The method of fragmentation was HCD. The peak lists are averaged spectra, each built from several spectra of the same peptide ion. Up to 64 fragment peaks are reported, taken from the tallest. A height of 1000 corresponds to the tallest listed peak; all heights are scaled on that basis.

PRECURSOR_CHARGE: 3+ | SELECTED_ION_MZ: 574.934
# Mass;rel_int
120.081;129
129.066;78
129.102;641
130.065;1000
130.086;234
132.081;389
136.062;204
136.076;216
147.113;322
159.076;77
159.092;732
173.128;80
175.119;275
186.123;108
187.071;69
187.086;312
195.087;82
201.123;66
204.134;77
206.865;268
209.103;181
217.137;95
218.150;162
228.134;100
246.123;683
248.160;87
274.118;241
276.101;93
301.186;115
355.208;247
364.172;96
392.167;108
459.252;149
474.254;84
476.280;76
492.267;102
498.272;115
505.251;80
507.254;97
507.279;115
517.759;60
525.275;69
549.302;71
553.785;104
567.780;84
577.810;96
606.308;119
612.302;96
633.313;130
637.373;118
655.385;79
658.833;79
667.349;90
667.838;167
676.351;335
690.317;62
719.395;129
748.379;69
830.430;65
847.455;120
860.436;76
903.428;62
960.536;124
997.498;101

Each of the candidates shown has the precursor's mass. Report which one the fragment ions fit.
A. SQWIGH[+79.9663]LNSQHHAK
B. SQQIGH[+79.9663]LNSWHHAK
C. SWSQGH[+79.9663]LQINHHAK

C, peptide SWSQGH[+79.9663]LQINHHAK. b and y ions matched to peaks: 4 for A, 5 for B and 9 for C.

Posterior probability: 99%
What each peak is:
y1 147.113
y2 218.150
y3 355.208
y4 492.267
y5 606.308
y6 719.395
y7 847.455
y8 960.536
b2 274.118
y1-H2O 129.102
y1-NH3 130.086
y2-NH3 201.123
y4-H2O 474.254
y7-NH3 830.430
a2 246.123
Imm-W 159.092